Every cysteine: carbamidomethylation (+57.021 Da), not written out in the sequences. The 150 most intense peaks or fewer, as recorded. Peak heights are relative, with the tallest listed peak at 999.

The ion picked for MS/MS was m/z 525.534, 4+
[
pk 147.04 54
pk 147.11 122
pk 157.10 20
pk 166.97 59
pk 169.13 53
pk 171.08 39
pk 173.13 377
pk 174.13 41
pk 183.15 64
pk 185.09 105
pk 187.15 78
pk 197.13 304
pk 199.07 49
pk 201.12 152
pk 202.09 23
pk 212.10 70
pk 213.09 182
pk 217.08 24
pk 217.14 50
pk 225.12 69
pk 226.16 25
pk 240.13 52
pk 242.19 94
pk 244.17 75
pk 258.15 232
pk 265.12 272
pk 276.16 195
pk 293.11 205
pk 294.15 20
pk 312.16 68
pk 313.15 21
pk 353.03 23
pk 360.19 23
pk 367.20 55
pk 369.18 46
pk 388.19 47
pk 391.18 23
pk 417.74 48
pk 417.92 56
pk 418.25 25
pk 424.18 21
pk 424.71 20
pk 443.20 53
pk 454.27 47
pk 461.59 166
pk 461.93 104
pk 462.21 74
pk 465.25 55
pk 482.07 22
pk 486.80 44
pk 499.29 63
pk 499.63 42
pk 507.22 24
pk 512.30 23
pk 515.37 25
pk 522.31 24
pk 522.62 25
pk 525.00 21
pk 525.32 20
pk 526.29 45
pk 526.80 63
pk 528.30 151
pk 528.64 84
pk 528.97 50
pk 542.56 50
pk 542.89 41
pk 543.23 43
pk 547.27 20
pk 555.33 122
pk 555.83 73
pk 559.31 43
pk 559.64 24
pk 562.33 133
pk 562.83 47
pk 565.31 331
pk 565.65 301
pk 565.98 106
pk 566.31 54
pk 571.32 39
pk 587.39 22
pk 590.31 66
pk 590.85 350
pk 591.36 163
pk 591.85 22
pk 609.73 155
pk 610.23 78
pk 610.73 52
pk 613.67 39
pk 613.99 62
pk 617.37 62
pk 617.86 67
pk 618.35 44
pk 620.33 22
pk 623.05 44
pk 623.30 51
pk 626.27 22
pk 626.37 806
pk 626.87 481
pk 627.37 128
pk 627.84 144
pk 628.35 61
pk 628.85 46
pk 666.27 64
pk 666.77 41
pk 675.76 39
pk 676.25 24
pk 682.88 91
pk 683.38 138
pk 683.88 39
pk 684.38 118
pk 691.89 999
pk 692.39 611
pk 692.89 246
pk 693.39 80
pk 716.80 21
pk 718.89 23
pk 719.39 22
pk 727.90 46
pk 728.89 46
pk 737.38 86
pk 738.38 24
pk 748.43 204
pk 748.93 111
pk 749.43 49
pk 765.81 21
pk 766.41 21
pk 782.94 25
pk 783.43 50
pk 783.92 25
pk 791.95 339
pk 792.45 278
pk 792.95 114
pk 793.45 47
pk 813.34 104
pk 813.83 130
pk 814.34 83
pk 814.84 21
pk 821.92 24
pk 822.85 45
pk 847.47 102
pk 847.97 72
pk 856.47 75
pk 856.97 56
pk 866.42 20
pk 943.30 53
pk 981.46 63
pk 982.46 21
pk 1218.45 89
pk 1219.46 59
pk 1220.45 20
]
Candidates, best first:
  [-17.0265]-QLYESLMAAHVSRDRVIK: secure, 99%
Chemical formula: C92H151N27O27S
Backbone bonds with an ion: 11 of 17
Observed mass: 2098.107 Da
Order not shown by the fragments: Q1-L2, V11-D14, R15-I17
Peak assignments: y1 at 147.11; internal SL-28 at 173.13; internal SL-28 M+1 at 174.13; a2 at 197.13; internal ES-18 at 199.07; internal SL at 201.12; internal ES at 217.08; b2 at 225.12; y2-18 at 242.19; internal YE-28 at 265.12; internal YE at 293.11; a3 at 360.19; b3 at 388.19; y11^3 at 417.92; y11^3 M+1 at 418.25; y12^3 at 461.59; y12^3 M+1 at 461.93; y8^2 at 486.80; y13^3 at 499.29; y13^3 M+1 at 499.63; y4 at 515.37; y14^3 at 528.30; y14^3 M+1 at 528.64; y14^3 M+2 at 528.97; y9^2 at 555.33; y9^2 M+1 at 555.83; y15^3 at 571.32; y10^2 at 590.85; y10^2 M+1 at 591.36; y11-18^2 at 617.37; y11-17^2 at 617.86; y11^2 at 626.37; y11^2 M+1 at 626.87; y11^2 M+2 at 627.37; y12-18^2 at 682.88; y12-17^2 at 683.38; y12-17^2 M+1 at 683.88; y12^2 at 691.89; y12^2 M+1 at 692.39; y12^2 M+2 at 692.89; y12^2 M+3 at 693.39; y13^2 at 748.43; y13^2 M+1 at 748.93; y13^2 M+2 at 749.43; y14-18^2 at 782.94; y14-17^2 at 783.43; y14^2 at 791.95; y14^2 M+1 at 792.45; y14^2 M+2 at 792.95; y14^2 M+3 at 793.45; y15-18^2 at 847.47; y15-18^2 M+1 at 847.97; y15^2 at 856.47; y15^2 M+1 at 856.97

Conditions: The sample is from Mus musculus. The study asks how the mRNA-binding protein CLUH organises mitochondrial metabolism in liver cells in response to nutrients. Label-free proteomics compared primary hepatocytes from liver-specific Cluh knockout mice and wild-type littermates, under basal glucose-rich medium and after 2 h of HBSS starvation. The proteins were cleaved with trypsin. Recorded with HCD fragmentation (instrument: Q Exactive).